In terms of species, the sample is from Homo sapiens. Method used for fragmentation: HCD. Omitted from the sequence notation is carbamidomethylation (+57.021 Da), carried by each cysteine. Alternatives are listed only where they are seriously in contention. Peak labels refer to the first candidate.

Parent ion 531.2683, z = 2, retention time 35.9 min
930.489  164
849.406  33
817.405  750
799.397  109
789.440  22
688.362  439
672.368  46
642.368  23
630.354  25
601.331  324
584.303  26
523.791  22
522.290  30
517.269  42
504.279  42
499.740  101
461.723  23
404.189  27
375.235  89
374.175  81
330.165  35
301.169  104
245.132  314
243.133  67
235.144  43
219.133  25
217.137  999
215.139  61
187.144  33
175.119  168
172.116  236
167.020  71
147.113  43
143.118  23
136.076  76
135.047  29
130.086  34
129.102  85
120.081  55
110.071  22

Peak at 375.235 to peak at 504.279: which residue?
The separation is 129.044, consistent with glutamate (E) at residue mass 129.043.

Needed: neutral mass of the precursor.
1060.522 Da, where the mass equals 2 times (m/z − 1.00728).

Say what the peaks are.
175.119 [y1]; 215.139 [internal-LE-CO]; 217.137 [a2]; 243.133 [internal-LE]; 245.132 [b2]; 301.169 [y5++]; 330.165 [internal-LES]; 374.175 [b3]; 375.235 [y3]; 504.279 [y4]; 584.303 [y5-NH3]; 601.331 [y5]; 688.362 [y6]; 799.397 [y7-H2O]; 817.405 [y7]; 930.489 [y8]

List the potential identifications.
MLESPESLR [very strong, 99%]

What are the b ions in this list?
b2 and b3.

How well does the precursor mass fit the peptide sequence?
Calculated m/z 531.2684 implies an error of -0.2 ppm.

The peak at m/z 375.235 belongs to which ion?
Peak m/z 375.235 -> y3: the last 3 residues (SLR), charge 1+.

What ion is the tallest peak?
m/z 217.137 represents a2, namely the first 2 residues (ML), charge 1+, minus CO.